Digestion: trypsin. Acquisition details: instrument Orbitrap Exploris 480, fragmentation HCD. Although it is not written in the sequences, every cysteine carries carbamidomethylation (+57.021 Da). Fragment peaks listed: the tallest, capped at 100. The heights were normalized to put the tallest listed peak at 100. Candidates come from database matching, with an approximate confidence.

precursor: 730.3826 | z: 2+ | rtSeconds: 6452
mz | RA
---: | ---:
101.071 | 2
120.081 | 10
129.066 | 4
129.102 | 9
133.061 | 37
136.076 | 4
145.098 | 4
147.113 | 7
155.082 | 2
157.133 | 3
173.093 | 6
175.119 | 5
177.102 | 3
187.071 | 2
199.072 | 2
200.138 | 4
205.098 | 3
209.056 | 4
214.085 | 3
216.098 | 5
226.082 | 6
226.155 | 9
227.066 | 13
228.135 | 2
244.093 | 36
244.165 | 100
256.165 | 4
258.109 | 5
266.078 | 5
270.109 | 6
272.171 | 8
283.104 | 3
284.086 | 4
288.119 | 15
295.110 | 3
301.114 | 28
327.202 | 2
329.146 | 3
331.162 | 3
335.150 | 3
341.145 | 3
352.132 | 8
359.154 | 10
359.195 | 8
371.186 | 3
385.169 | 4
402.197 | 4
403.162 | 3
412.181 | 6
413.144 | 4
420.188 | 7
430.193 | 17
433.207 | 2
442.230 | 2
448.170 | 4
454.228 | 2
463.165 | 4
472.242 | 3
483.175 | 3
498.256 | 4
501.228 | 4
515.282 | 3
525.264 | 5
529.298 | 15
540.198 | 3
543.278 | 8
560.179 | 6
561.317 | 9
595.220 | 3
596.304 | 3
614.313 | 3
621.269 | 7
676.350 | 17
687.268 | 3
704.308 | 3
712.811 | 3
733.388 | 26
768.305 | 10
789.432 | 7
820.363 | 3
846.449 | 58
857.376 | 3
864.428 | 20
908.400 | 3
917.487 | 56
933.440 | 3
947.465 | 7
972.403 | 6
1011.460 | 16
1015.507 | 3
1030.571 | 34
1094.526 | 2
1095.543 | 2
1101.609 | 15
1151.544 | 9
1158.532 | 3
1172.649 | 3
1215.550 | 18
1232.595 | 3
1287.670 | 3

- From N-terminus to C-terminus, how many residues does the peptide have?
  Length: 14 residues.

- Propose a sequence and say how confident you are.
  ATDAALAGIDLLCR 99%

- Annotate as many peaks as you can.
  846.449 → y7
917.487 → y8
1030.571 → y9
676.350 → y5
430.193 → b5
1101.609 → y10
288.119 → b3
359.154 → b4
561.317 → y4
543.278 → b6
789.432 → y6
173.093 → b2
270.109 → b3-H2O
412.181 → b5-H2O
258.109 → internal DAA
525.264 → b6-H2O
175.119 → y1
402.197 → a5
256.165 → internal AAL
145.098 → a2
1172.649 → y11
331.162 → a4
515.282 → a6
614.313 → b7
341.145 → b4-H2O
1287.670 → y12
335.150 → y2
596.304 → b7-H2O
155.082 → b2-H2O
327.202 → internal AALA
Likely also present: DQGFM[+15.9949]MGFGIDPK (2+), giving y1 147.113, b2 244.093, y2 244.165, b3 301.114, y3 359.195, y5 529.298, b5 595.220, y7 733.388, y8 864.428, y9 1011.460, y10 1158.532, y11 1215.550